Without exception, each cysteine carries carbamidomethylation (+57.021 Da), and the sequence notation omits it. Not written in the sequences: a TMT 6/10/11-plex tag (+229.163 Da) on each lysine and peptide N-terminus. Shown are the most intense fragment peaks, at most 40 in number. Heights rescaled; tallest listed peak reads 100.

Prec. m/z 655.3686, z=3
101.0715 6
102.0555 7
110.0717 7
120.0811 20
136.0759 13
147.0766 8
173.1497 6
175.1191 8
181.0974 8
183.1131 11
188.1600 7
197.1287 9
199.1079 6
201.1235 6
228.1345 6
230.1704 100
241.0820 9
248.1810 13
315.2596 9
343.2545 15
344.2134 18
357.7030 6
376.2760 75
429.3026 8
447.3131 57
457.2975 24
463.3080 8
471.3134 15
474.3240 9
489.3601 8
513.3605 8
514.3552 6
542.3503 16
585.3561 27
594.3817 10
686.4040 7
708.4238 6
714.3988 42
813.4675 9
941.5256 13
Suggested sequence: NLQEVQISDNFAK (99%)
Mods: only the fixed ones; Monoisotopic mass: 1963.0780 Da; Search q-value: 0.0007
Assigned peaks:
  376.2760 y1
  447.3131 y2
  594.3817 y3
  708.4238 y4
  344.2134 b1
  457.2975 b2
  585.3561 b3
  714.3988 b4
  813.4675 b5
  941.5256 b6
  429.3026 a2
  686.4040 a4
  183.1131 int IS-18
  201.1235 int IS
  228.1345 int VQ
  101.0715 imm(Q)
  102.0555 imm(E)
  120.0811 imm(F)
  230.1704 whole tag

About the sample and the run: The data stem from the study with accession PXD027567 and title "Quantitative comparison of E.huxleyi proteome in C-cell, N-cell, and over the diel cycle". The sample derives from Emiliania huxleyi. Quantitative TMT proteomics of whole-cell Emiliania huxleyi proteome over a 24 hour light/dark cycle, and comparing calcifying C-cells with non-calcifying N-cells. The design samples time points across the diel cycle. Proteins were proteolysed with trypsin. Acquisition details: instrument Q Exactive HF, fragmentation HCD.